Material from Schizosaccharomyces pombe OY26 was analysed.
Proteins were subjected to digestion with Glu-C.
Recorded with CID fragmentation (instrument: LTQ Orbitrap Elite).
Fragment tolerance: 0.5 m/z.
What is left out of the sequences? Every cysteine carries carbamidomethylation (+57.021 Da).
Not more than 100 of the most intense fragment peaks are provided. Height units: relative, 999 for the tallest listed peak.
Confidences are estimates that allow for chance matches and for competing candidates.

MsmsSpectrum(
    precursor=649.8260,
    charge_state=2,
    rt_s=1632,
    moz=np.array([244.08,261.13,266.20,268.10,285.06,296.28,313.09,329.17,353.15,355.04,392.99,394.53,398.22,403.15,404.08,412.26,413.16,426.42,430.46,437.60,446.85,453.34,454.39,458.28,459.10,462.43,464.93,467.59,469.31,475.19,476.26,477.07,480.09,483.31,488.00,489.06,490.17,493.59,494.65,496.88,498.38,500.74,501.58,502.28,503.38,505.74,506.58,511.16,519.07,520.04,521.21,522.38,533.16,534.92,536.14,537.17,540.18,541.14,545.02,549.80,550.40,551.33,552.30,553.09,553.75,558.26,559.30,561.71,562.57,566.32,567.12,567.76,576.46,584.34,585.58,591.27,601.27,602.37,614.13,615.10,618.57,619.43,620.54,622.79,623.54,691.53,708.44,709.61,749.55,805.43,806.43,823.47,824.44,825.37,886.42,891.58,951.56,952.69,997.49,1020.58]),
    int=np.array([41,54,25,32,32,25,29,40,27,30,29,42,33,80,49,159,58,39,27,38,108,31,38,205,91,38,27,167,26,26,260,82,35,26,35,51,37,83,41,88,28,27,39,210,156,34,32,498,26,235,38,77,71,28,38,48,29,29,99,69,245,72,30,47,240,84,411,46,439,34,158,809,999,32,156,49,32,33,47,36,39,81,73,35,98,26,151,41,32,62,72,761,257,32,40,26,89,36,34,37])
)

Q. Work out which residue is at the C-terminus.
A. Glutamate, i.e. E.

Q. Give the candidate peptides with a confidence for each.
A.
- KRQHSADQSLE: firm

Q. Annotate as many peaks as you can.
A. 261.13 is y2 | 476.26 is y4 | 591.27 is y5 | 886.42 is y8 | 550.40 is b4 | 708.44 is b6 | 823.47 is b7 | 412.26 is b7++ | 951.56 is b8 | 520.04 is b9++ | 576.46 is b10++ | 458.28 is y4-H2O | 997.49 is y9-NH3 | 619.43 is b5-H2O | 805.43 is b7-H2O | 806.43 is b7-NH3 | 1020.58 is b9-H2O | 522.38 is a4 | 477.07 is y4 13C | 551.33 is b4 13C | 709.61 is b6 13C | 824.44 is b7 13C | 952.69 is b8 13C

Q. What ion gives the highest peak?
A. The signal at m/z 576.46 is annotated b10++: the first 10 residues (KRQHSADQSL), charge 2+.

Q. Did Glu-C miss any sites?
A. No.

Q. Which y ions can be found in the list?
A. y2, y4, y5 and y8.

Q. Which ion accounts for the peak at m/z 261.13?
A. Ion y2 is the peak at m/z 261.13: the last 2 residues (LE), charge 1+.